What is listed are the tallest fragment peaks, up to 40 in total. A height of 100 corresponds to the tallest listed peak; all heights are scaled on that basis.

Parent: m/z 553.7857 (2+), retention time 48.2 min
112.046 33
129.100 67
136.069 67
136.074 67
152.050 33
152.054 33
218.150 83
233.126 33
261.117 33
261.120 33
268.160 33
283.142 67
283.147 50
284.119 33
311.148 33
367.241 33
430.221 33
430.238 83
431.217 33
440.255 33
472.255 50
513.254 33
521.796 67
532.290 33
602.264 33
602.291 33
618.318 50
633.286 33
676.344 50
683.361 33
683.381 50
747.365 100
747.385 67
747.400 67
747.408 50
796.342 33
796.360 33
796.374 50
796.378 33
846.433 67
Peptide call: YPVAVM[Oxidation]PDAK
Reliability: 99%
Molecular formula: C50H79N11O15S
Calculated monoisotopic mass: 1105.5478 Da
Mass error: +8.2 ppm
Share of listed intensity explained: 35%
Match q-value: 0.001
Taxon: Chlamydomonas reinhardtii
Peaks accounted for:
y7 747.365
y2 218.150
y1-H2O 129.100
immonium Y 136.074
y8 846.433
y9 2+ 472.255
y6 676.344
a2 233.126
b2 261.120
int PDA 284.119
y4 430.221
b4 431.217

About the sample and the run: The sample under study is from Chlamydomonas reinhardtii. Protein cleavage by trypsin. The instrument used was TripleTOF 5600.